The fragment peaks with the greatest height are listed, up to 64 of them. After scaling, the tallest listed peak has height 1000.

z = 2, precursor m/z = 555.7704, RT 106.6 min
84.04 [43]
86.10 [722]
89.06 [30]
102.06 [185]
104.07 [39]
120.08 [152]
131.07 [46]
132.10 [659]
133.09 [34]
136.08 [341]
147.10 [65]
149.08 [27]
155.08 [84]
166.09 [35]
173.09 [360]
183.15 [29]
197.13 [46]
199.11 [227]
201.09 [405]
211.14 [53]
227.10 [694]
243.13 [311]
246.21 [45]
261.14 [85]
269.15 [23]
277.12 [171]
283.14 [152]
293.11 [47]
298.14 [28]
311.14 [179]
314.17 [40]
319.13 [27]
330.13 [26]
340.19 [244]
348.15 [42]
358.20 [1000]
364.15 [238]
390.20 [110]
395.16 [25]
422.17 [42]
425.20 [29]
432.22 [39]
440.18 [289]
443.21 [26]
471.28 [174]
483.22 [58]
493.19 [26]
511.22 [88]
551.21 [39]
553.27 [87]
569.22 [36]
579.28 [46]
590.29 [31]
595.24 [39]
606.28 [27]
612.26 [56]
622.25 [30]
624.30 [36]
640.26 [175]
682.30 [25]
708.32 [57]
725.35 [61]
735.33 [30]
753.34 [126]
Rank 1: AEYFELPEL
Confidence in the match: 99%
Explained intensity: 88% | Bond coverage: 7 of 8 | From protein: BTB/POZ domain-containing protein KCTD12 (KCTD12, Q96CX2) | Species: Homo sapiens | Residues the ladder does not order: A1-E2
Assigned peaks:
y1: 132.10
y2: 261.14
y3: 358.20
y4: 471.28
b2: 201.09
b3: 364.15
b4: 511.22
b5: 640.26
b6: 753.34
y2-H2O: 243.13
y3-H2O: 340.19
b5-H2O: 622.25
b6-H2O: 735.33
a2: 173.09
a4: 483.22
a5: 612.26
a6: 725.35
internal LP-CO: 183.15
internal PE-CO: 199.11
internal LP: 211.14
internal PE: 227.10
internal FE: 277.12
internal YF-CO: 283.14
internal EY: 293.11
internal YF: 311.14
internal FEL: 390.20
internal EYF-H2O: 422.17
internal EYF: 440.18
internal YFEL: 553.27
internal EYFE: 569.22
imm(E-H2O): 84.04
imm(L/I): 86.10
imm(E): 102.06
imm(F): 120.08
imm(Y): 136.08

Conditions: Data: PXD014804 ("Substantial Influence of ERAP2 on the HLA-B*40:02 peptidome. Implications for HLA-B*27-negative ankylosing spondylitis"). organism=Homo sapiens. No protease digestion was performed before the peptides were measured. The instrument in this experiment was Q Exactive; ions were fragmented by HCD.